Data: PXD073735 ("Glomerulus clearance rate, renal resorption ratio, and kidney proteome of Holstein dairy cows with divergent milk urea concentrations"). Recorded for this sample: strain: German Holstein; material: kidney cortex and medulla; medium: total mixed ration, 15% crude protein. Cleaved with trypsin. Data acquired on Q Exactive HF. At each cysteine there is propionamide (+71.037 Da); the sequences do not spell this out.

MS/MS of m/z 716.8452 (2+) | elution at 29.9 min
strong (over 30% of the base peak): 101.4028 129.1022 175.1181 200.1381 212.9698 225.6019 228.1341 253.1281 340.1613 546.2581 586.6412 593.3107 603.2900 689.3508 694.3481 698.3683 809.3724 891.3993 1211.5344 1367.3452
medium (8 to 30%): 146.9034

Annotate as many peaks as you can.
y2 (253.1281) | y3 (340.1613) | y6 (593.3107) | y7 (694.3481) | y8 (809.3724) | y11++ (546.2581) | y13++ (603.2900) | b2 (228.1341) | a2 (200.1381)

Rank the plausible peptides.
NLGGPGQDTPGVSPH
Posterior probability: 0.99

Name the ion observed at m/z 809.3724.
The annotation at m/z 809.3724 is y8, which stands for the last 8 residues (DTPGVSPH), charge 1+.

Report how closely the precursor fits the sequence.
Referenced to the computed m/z of 716.8444, the error is +1.1 ppm.